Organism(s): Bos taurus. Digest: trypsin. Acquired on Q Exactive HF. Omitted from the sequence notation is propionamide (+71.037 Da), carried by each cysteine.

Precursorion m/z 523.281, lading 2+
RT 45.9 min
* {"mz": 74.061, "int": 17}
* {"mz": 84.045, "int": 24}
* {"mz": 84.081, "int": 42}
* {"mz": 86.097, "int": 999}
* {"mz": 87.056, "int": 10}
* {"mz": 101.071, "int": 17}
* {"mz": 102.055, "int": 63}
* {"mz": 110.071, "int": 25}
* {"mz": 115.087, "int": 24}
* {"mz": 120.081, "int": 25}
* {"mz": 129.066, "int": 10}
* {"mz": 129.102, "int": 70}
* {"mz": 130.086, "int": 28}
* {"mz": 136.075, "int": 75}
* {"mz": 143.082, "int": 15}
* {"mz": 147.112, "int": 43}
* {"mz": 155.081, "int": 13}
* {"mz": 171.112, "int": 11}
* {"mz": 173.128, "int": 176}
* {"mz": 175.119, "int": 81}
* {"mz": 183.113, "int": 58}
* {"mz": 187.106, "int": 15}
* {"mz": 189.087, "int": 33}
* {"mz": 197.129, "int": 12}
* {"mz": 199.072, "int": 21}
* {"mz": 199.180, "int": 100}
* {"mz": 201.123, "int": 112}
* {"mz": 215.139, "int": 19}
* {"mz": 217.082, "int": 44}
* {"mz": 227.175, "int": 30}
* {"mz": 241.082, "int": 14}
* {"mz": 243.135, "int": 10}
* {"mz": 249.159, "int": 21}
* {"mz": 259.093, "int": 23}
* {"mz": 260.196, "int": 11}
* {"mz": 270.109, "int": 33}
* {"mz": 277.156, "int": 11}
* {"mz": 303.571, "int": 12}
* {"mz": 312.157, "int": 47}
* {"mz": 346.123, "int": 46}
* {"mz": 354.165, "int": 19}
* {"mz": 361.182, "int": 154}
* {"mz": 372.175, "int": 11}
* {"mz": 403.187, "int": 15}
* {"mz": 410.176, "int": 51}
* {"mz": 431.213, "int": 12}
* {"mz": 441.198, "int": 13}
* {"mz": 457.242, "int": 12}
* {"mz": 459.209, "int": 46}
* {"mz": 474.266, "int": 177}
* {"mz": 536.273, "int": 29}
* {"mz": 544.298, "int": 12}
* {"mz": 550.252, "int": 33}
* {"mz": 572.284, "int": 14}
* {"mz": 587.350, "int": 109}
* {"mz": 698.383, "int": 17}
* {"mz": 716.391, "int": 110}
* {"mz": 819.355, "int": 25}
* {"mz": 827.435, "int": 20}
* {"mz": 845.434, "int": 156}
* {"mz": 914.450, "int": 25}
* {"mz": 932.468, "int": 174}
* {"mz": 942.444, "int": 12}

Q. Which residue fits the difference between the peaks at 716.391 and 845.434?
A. The distance between the peaks is 129.043, which fits the residue mass of glutamate (E), 129.043.

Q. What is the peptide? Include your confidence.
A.
1. ISEEILGER (prob. 99%)

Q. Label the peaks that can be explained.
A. 175.12 -> y1, 361.18 -> y3, 474.27 -> y4, 587.35 -> y5, 716.39 -> y6, 845.43 -> y7, 932.47 -> y8, 201.12 -> b2, 459.21 -> b4, 457.24 -> y4-NH3, 698.38 -> y6-H2O, 914.45 -> y8-H2O, 183.11 -> b2-H2O, 312.16 -> b3-H2O, 441.20 -> b4-H2O, 173.13 -> a2, 431.21 -> a4, 171.11 -> int. LG, 189.09 -> int. SE-CO, 199.07 -> int. SE-H2O, 199.18 -> int. IL-CO, 215.14 -> int. EI-CO, 217.08 -> int. SE, 227.18 -> int. IL, 241.08 -> int. EE-H2O, 243.14 -> int. EI, 259.09 -> int. EE, 346.12 -> int. SEE, 354.17 -> int. EEI-H2O, 372.18 -> int. EEI, 84.05 -> imm(E-H2O), 86.10 -> imm(L/I), 102.06 -> imm(E)

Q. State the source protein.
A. Tetratricopeptide repeat domain 19 (TTC19, A0AAA9SNM2), residues 266 to 274.